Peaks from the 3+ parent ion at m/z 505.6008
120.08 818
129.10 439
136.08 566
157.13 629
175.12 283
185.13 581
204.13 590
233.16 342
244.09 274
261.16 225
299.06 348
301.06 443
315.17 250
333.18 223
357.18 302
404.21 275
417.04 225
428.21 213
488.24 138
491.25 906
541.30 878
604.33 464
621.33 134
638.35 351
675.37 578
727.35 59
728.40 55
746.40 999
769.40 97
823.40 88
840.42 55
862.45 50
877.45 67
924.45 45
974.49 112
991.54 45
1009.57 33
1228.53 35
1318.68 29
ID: LAIENPMAALSAEGK [99%]
Modified residues: none
Formula: C65H111N17O22S
Monoisotopic mass: 1513.7810 Da
Precursor mass error: -0.3 ppm
Explained intensity: 69%
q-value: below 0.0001
Protein's organism: Mus musculus
Neutral mass: 1513.781 Da
Annotation: y1-H2O = 129.10, a2 = 157.13, b2 = 185.13, y2 = 204.13, int EN = 244.09, y3-H2O = 315.17, y3 = 333.18, int IEN = 357.18, y4 = 404.21, int AIEN = 428.21, y5 = 491.25, b5 = 541.30, y6 = 604.33, b6 = 638.35, y7 = 675.37, y8-H2O = 728.40, y8 = 746.40, b7 = 769.40, b8-NH3 = 823.40, b8 = 840.42, y9 = 877.45, y10 = 974.49

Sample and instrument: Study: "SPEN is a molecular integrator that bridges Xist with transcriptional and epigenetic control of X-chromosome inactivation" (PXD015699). Sample species: Mus musculus. Conditions of this sample: material: nuclear extract; extract: GFP-trap immunoprecipitate. Digest: trypsin. Setup: Q Exactive HF-X, HCD.